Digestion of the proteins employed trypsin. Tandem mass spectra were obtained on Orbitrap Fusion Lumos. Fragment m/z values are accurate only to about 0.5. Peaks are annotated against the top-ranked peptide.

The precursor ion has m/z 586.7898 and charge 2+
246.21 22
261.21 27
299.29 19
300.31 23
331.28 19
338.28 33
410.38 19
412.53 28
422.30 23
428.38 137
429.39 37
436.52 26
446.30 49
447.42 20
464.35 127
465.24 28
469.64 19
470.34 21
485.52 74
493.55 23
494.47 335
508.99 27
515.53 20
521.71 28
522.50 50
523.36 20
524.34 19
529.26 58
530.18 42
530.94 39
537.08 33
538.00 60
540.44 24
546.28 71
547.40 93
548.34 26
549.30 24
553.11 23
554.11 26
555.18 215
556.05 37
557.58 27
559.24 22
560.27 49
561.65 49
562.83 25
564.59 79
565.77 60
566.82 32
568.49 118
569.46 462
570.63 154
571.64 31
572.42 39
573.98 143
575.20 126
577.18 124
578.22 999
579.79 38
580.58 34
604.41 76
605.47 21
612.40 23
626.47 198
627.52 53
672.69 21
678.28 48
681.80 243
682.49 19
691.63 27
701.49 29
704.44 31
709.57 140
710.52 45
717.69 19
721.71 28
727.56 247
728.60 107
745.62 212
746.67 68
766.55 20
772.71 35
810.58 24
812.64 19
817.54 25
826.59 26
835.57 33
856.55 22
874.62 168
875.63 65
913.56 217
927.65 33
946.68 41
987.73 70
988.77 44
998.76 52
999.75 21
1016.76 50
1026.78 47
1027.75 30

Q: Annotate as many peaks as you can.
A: y2 (246.21); y5 (569.46); y6 (626.47); y7 (727.56); y8 (874.62); y9^2+ (494.47); b3 (299.29); b4 (446.30); b5 (547.40); b6 (604.41); b7 (701.49); b9 (927.65); y7-18 (709.57); y8-18 (856.55); b4-18 (428.38); precursor-18^2+ (578.22); b4 iso1 (447.42); b5 iso1 (548.34); y5 iso1 (570.63); b6 iso1 (605.47); y6 iso1 (627.52); y7 iso1 (728.60); y8 iso1 (875.63)

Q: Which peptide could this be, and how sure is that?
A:
* GQIM[+15.9949]TGPPEAR (very high)

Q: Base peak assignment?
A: Assignment for m/z 578.22: precursor-18^2+, i.e. the whole peptide after loss of water.

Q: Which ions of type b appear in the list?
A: b3, b4, b5, b6, b7 and b9.

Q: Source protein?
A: Uncharacterized protein (SELMODRAFT_75632, D8QN52), residues 101 to 111.

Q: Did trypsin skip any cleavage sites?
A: Count: 0.